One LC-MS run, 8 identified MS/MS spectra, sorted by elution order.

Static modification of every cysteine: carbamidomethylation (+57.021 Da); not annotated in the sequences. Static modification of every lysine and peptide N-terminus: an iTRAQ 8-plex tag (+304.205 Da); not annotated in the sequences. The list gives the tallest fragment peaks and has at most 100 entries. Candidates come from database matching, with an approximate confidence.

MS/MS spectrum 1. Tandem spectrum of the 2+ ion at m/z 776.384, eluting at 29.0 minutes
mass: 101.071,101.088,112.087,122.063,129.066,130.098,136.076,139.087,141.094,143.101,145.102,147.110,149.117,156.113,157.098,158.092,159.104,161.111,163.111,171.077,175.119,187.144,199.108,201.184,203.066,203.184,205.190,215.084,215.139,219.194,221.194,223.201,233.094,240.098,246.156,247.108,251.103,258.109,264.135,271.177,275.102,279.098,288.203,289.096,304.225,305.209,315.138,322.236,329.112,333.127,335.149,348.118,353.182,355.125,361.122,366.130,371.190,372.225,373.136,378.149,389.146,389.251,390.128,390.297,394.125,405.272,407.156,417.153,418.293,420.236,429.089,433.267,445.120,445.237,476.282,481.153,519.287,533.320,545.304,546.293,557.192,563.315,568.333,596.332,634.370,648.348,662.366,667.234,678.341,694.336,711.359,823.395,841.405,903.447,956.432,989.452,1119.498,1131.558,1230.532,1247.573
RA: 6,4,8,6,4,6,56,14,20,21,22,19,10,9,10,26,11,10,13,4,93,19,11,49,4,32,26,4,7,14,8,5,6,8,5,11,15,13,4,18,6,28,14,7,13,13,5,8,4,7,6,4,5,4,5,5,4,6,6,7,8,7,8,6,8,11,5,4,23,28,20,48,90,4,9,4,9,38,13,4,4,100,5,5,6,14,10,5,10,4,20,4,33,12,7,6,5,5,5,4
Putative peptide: QYDYDSSTIR (confidence 99%)
Fragment ions: immonium Q (101.071); immonium R-NH3 (112.087); immonium Y (136.076); y1-NH3 (158.092); y1 (175.119); y2-NH3 (271.177); y2 (288.203); intact tag (305.209); int(YDS-H2O) (348.118); int(YDS) (366.130); y3-NH3 (372.225); y3 (389.251); int(DYD) (394.125); a1 (405.272); b1 (433.267); y4 (476.282); int(DYDS) (481.153); y5-H2O (545.304); y5-NH3 (546.293); int(YDYD) (557.192); y5 (563.315); b2 (596.332); y6 (678.341); b3-NH3 (694.336); b3 (711.359); y7-H2O (823.395); y7 (841.405); y8 (956.432); b5 (989.452); y9 (1119.498)

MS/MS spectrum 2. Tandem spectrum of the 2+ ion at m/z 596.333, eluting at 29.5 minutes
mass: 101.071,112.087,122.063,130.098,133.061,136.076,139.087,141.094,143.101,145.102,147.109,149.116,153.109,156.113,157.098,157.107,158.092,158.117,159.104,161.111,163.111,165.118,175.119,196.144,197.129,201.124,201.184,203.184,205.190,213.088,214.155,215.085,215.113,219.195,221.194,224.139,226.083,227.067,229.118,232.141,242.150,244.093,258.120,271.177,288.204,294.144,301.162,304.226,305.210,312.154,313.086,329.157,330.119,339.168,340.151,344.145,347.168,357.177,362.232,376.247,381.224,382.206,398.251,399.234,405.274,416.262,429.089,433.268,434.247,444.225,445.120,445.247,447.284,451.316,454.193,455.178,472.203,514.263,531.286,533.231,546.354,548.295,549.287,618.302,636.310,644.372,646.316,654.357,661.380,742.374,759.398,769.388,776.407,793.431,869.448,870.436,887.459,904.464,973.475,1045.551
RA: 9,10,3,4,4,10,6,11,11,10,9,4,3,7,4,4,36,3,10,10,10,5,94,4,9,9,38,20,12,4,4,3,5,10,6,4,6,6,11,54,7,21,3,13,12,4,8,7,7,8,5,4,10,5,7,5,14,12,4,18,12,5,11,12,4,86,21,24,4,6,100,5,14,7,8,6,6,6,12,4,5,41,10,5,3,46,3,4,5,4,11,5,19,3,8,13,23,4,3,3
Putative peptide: QDLDQLR (confidence 99%)
Fragment ions: immonium Q (101.071); immonium R-NH3 (112.087); y1-H2O (157.107); y1-NH3 (158.092); y1 (175.119); y2-NH3 (271.177); y2 (288.204); intact tag (305.210); int(DLD) (344.145); int(LDQ) (357.177); y3-H2O (398.251); y3-NH3 (399.234); a1 (405.274); y3 (416.262); b1 (433.268); int(DLDQ) (472.203); y4-NH3 (514.263); y4 (531.286); b2 (548.295); y5 (644.372); b3 (661.380); y6-NH3 (742.374); y6 (759.398); b4 (776.407); b5 (904.464)

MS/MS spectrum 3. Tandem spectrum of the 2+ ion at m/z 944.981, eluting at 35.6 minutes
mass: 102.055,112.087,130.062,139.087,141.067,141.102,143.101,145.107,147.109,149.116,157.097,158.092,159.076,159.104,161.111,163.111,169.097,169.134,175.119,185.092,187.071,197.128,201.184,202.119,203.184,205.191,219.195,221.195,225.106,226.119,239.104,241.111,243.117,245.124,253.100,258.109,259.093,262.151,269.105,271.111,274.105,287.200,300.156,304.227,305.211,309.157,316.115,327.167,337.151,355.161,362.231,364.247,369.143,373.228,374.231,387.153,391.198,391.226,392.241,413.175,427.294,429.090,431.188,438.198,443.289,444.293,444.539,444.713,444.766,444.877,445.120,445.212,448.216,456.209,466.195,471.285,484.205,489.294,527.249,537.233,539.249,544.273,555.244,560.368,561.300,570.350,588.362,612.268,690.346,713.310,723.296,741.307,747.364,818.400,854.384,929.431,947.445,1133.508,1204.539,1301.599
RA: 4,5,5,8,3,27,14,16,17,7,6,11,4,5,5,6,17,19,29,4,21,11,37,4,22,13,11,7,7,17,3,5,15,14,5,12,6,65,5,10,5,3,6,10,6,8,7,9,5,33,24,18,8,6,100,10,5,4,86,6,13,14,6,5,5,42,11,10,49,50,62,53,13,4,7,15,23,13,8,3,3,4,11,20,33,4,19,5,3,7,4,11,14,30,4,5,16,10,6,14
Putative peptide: SPVPAGEEAGELGESR (confidence 99%)
Fragment ions: immonium E (102.055); immonium R-NH3 (112.087); y1-NH3 (158.092); y1 (175.119); int(PAG) (226.119); y2-NH3 (245.124); int(AGE) (258.109); y2 (262.151); int(GES) (274.105); int(GEL) (300.156); intact tag (305.211); int(GEE) (316.115); int(PAGE) (355.161); a1 (364.247); int(AGEE) (387.153); y3 (391.198); b1 (392.241); y4-NH3 (431.188); y4 (448.216); b2-H2O (471.285); int(PAGEE) (484.205); b2 (489.294); y5-NH3 (544.273); int(PAGEEA) (555.244); a3 (560.368); y5 (561.300); b3-H2O (570.350); b3 (588.362); y6 (690.346); y7 (747.364); y8 (818.400); y9-H2O (929.431); y9 (947.445); y11 (1133.508); y12 (1204.539); y13 (1301.599)

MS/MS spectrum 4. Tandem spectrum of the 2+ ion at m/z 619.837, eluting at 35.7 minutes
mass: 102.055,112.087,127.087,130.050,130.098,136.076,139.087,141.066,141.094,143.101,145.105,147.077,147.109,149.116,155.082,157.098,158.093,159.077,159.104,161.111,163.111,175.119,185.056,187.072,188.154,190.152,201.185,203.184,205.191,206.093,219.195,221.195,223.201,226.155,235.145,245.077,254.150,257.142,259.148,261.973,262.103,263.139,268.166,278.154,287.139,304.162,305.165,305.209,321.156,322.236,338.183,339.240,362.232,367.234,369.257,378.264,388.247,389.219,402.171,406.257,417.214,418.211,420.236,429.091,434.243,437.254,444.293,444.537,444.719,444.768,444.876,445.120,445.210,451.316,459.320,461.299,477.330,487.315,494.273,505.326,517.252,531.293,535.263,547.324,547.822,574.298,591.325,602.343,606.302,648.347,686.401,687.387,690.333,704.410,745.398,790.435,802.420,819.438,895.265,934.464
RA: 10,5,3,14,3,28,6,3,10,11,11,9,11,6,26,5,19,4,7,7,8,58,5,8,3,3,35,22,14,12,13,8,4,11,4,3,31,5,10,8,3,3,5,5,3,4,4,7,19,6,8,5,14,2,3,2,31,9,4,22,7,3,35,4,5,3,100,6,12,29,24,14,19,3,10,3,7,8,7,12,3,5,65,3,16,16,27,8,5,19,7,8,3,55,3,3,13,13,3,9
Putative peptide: DDLPGVYR (confidence 99%)
Fragment ions: immonium R-NH3 (112.087); immonium Y (136.076); y1-NH3 (158.093); y1 (175.119); int(PGV) (254.150); int(LPG) (268.166); intact tag (305.209); y2-NH3 (321.156); y2 (338.183); int(LPGV) (367.234); int(PGVY) (417.214); int(PGVY) iso1 (418.211); b1 (420.236); y3 (437.254); y4 (494.273); b2-H2O (517.252); b2 (535.263); y5-NH3 (574.298); y5 (591.325); b3 (648.347); y6-NH3 (687.387); y6 (704.410); b4 (745.398); b5 (802.420); y7 (819.438)

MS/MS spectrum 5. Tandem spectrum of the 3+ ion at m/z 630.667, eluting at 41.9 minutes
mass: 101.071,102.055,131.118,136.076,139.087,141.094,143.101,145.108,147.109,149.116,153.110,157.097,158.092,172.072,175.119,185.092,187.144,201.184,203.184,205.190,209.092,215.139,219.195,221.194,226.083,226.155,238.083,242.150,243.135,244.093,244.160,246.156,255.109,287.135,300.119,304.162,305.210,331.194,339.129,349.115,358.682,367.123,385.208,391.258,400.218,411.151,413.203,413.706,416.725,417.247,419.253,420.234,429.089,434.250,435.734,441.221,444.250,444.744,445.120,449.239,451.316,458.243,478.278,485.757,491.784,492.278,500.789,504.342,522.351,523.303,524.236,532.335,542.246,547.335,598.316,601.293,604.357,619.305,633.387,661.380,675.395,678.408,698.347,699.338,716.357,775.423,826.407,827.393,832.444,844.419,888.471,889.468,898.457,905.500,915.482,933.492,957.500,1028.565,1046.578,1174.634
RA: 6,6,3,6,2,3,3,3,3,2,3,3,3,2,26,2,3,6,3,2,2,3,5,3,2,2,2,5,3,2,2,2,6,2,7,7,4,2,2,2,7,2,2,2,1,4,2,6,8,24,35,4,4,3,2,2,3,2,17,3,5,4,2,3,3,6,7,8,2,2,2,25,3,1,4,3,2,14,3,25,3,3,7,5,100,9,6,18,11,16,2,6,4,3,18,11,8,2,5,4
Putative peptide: NLENGTLQPSDLER (confidence 99%)
Fragment ions: immonium Q (101.071); immonium E (102.055); int(PS-CO) (157.097); y1-NH3 (158.092); int(NG) (172.072); y1 (175.119); int(PS) (185.092); int(TL-CO) (187.144); int(TL) (215.139); int(EN-H2O) (226.083); int(LQ) (242.150); int(LE) (243.135); int(EN) (244.093); y2-NH3 (287.135); int(PSD) (300.119); y2 (304.162); intact tag (305.210); y6 2+ (358.682); a1 (391.258); y3-NH3 (400.218); int(PSDL) (413.203); y7-H2O 2+ (413.706); y3 (417.247); b1 (419.253); a2 (504.342); b2 (532.335); int(PSDLE) (542.246); y5-H2O (601.293); y5 (619.305); a3 (633.387); b3 (661.380); y6-H2O (698.347); y6-NH3 (699.338); y6 (716.357); b4 (775.423); y7-H2O (826.407); y7-NH3 (827.393); b5 (832.444); y7 (844.419); a6 (905.500); b6-H2O (915.482); b6 (933.492); y8 (957.500); b7-H2O (1028.565); b7 (1046.578); b8 (1174.634)

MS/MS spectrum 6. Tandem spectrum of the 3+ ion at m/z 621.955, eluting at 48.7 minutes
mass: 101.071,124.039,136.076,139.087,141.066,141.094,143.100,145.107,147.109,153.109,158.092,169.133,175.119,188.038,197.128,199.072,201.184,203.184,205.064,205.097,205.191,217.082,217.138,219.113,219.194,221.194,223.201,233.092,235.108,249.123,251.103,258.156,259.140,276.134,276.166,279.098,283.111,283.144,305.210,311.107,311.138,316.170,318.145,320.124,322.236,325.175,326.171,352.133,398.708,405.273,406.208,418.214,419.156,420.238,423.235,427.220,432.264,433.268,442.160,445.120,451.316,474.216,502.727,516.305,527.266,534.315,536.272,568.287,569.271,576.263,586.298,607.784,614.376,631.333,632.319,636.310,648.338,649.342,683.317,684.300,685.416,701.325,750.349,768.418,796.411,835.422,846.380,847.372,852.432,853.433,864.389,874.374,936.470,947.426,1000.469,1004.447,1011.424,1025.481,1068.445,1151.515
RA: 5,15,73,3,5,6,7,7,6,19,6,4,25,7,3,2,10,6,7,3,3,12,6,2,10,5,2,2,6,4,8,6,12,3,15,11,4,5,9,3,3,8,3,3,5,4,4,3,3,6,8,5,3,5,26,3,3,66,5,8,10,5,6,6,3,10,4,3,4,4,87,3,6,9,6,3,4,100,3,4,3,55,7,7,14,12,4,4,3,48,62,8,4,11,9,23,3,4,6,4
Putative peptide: QTDFGM[+15.9949]YDYFTR (confidence 99%)
Fragment ions: immonium Q (101.071); immonium Y (136.076); y1-NH3 (158.092); y1 (175.119); int(TD-H2O) (199.072); int(GM[+15.9949]) (205.064); int(FG) (205.097); int(TD) (217.082); int(FT) (249.123); int(YD-CO) (251.103); y2-H2O (258.156); y2-NH3 (259.140); y2 (276.166); int(YD) (279.098); int(M[+15.9949]Y-CO) (283.111); int(YF-CO) (283.144); intact tag (305.210); int(M[+15.9949]Y) (311.107); int(YF) (311.138); int(DFG) (320.124); int(FGM[+15.9949]) (352.133); a1 (405.273); y3-NH3 (406.208); y3 (423.235); b1 (433.268); int(YDY) (442.160); b2-H2O (516.305); b2 (534.315); y4-H2O (568.287); y4-NH3 (569.271); y4 (586.298); b3-H2O (631.333); b3-NH3 (632.319); b3 (649.342); y5-H2O (683.317); y5-NH3 (684.300); y5 (701.325); a4 (768.418); b4 (796.411); b5-H2O (835.422); y6-H2O (846.380); y6-H2O iso1 (847.372); b5 (853.433); y6 (864.389); b6-CH4SO (936.470); y7-CH4SO (947.426); b6 (1000.469); y8-CH4SO (1004.447); y7 (1011.424); y8 (1068.445); y9-CH4SO (1151.515)

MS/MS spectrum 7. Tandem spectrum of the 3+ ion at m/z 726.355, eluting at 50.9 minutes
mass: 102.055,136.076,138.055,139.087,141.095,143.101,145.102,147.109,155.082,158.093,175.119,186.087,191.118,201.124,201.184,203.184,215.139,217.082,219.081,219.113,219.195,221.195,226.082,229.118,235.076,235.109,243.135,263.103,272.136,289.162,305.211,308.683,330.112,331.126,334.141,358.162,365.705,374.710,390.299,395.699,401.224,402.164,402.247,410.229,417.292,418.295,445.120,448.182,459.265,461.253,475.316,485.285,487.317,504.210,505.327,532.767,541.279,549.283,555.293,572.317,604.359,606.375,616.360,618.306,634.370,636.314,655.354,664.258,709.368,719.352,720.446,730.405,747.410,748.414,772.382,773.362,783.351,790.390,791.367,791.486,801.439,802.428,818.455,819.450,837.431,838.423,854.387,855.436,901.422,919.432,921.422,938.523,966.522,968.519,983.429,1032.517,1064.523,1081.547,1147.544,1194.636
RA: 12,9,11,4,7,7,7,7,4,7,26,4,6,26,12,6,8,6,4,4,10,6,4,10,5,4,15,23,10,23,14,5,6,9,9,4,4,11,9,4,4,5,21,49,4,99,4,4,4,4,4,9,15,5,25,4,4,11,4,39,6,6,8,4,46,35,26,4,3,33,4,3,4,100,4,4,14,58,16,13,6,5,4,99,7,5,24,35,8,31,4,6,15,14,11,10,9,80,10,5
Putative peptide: LSENAFDLEAM[+15.9949]SM[+15.9949]LNR (confidence 99%)
Fragment ions: immonium E (102.055); y1-NH3 (158.093); y1 (175.119); int(NA) (186.087); int(AF-CO) (191.118); int(DL-CO) (201.124); int(LE-CO) (215.139); int(SE) (217.082); int(AM[+15.9949]) (219.081); int(AF) (219.113); int(DL) (229.118); int(M[+15.9949]S) (235.076); int(FD-CO) (235.109); int(LE) (243.135); int(FD) (263.103); y2-NH3 (272.136); y2 (289.162); intact tag (305.211); int(SEN) (331.126); int(AFD) (334.141); int(DLE) (358.162); a1 (390.299); int(SENA) (402.164); y3 (402.247); b1 (418.295); int(NAFD) (448.182); y4-CH4SO (485.285); b2-H2O (487.317); b2 (505.327); y4 (549.283); y5-CH4SO (572.317); a3 (606.375); b3-H2O (616.360); y5-H2O (618.306); b3 (634.370); y5 (636.314); y6-CH4SO (719.352); b4-H2O (730.405); b4 (748.414); y6 (783.351); y7-CH4SO (790.390); b5-H2O (801.439); b5-NH3 (802.428); b5 (819.450); y7 (854.387); y8-CH4SO (919.432); a6 (938.523); b6 (966.522); y8 (983.429); y9-CH4SO (1032.517); b7-NH3 (1064.523); b7 (1081.547); y10-CH4SO (1147.544); b8 (1194.636)

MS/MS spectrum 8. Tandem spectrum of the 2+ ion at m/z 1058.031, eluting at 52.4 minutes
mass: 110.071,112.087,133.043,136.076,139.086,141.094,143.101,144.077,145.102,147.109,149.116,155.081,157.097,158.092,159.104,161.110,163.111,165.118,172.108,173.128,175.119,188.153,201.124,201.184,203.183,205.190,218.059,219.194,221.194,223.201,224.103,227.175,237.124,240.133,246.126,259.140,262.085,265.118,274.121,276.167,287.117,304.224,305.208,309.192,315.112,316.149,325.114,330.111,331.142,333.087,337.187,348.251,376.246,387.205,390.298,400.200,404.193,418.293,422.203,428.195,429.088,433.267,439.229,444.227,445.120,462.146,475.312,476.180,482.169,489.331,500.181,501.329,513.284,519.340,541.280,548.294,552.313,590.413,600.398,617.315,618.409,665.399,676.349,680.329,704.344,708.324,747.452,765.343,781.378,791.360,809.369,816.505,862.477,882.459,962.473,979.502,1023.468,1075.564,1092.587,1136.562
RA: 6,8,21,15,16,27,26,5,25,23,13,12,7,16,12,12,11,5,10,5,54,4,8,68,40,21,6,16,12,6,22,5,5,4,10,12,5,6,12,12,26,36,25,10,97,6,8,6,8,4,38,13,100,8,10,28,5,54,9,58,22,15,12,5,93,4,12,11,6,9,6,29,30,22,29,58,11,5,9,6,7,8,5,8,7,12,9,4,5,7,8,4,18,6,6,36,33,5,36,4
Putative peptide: AGDCTVDIPGCLLYTR (confidence 99%)
Fragment ions: immonium R-NH3 (112.087); immonium C(cam) (133.043); immonium Y (136.076); y1-NH3 (158.092); y1 (175.119); y2-NH3 (259.140); y2 (276.167); intact tag (305.208); int(PGC) (315.112); int(TVD) (316.149); int(GCL) (331.142); int(GDC) (333.087); a1 (348.251); b1 (376.246); int(CLL) (387.205); y3-NH3 (422.203); int(IPGC) (428.195); b2 (433.267); y3 (439.229); int(GCLL) (444.227); int(DCTV) (476.180); int(PGCLL) (541.280); b3 (548.294); y4 (552.313); y5 (665.399); a4 (680.329); int(PGCLLY) (704.344); b4 (708.324); a5 (781.378); b5-H2O (791.360); b5 (809.369); y7 (882.459); y8-NH3 (962.473); y8 (979.502); b7 (1023.468); y9-NH3 (1075.564); y9 (1092.587); b8 (1136.562)

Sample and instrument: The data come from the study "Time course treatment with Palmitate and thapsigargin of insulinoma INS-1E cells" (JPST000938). Organism: Rattus rattus. The sample: material: INS-1E insulinoma cells; strain: INS-1E. The digestion used trypsin. Spectra were acquired by HCD fragmentation; the instrument was LTQ Orbitrap Velos.